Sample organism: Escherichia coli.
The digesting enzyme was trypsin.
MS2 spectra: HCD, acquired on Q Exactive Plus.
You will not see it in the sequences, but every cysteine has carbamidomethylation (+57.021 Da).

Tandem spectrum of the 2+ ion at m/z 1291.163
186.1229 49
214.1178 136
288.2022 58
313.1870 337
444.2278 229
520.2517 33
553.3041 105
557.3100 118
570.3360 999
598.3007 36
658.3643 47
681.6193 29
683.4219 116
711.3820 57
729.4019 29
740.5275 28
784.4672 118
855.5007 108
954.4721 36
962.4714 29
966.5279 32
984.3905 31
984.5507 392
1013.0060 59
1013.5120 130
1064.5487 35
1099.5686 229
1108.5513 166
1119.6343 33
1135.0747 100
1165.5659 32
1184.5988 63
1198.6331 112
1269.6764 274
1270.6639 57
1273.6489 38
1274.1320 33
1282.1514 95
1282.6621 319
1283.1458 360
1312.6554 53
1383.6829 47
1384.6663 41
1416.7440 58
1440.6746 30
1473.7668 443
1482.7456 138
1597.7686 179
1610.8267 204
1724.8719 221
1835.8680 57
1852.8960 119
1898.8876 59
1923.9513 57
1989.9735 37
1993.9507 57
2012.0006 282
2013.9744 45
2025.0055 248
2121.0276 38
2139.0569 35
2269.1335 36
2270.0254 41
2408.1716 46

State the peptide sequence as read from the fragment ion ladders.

Precursor m/z 1291.163 at 2+ works out to 2580.311 Da neutral mass.

Starting from water plus a proton (19.018), the y series reads from the C-terminus:
y2 288.2022: +269.1844 = a gap, perhaps L/I + R
y ion 570.3360: +282.1338 = a gap, not read here
y ion 683.4219: +113.0859 = L/I
y ion 784.4672: +101.0453 = T
y ion 855.5007: +71.0335 = A
y ion 984.5507: +129.0500 = E
y ion 1099.5686: +115.0179 = D
y ion 1198.6331: +99.0645 = V
y ion 1269.6764: +71.0433 = A
y ion 1416.7440: +147.0676 = F
y ion 1473.7668: +57.0228 = G
y ion 1610.8267: +137.0599 = H
y ion 1724.8719: +114.0452 = N
y ion 1923.9513: +199.0794 = a gap, perhaps A + Q
y ion 2025.0055: +101.0542 = T
y ion 2269.1335: +244.1280 = a gap, perhaps F + P, or L/I + M
What remains between the final y ion and the whole peptide (MH+)? 312.19 = tentatively R + R

The b-ion series, read from the N-terminus, with a start of 1.007 (one proton):
b2 214.1178: +213.1105 = a gap, perhaps G + R, or N + V
b3 313.1870: +99.0692 = V
b4 444.2278: +131.0408 = M
b5 557.3100: +113.0822 = L/I
b6 658.3643: +101.0543 = T
b7 729.4019: +71.0376 = A
b ion 1108.5513: +379.1494 = a gap, not read here
b ion 1165.5659: +57.0146 = G
b ion 1383.6829: +218.1170 = a gap, perhaps A + F
b ion 1482.7456: +99.0627 = V
b ion 1597.7686: +115.0230 = D
b ion 1898.8876: +301.1190 = a gap, perhaps D + W

Across the two ladders, b 729.4019 to the complement of y 1724.8719: 128.05 = Q

Combined: [213.1105 Da]VMLTAQNHGFAVDEATL[282.1338 Da][269.1844 Da]. These steps give only the mass of each gap. L is written for L/I.

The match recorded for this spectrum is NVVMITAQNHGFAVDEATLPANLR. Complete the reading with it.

Gap 213.1105 -> NV (213.111)
Gap 282.1338 -> PAN (282.133)
Gap 269.1844 -> LR (269.185)
Its calculated mass is 2580.312 Da, and the precursor gives 2580.311.

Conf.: 0.99
Peak identities: 570.34 y5 | 1473.77 y14 | 984.55 y9 | 313.19 b3 | 1282.66 precursor-NH3^2 | 2012.00 b19 | 1269.68 y12 | 2025.01 y19 | 444.23 b4 | 1099.57 y10 | 1724.87 y16 | 1610.83 y15 | 1597.77 b15 | 1108.55 b10 | 1482.75 b14 | 214.12 b2 | 1013.51 y19^2 iso1 | 1852.90 y17 | 784.47 y7 | 557.31 b5 | 683.42 y6 | 1198.63 y11 | 855.50 y8 | 553.30 y5-NH3 | 1135.07 y21^2 | 1282.15 precursor-H2O^2 | 1184.60 y22^2 | 1898.89 b18 | 1013.01 y19^2 | 288.20 y2 | 1416.74 y13 | 711.38 b7-H2O | 1923.95 y18 | 1835.87 y17-NH3 | 1993.95 b19-H2O | 1312.66 b12 | 186.12 a2 | 1383.68 b13 | 658.36 b6 | 954.47 b9-NH3 | 2269.13 y21 | 1165.57 b11 | 966.53 y9-H2O | 962.47 y18^2 | 729.40 b7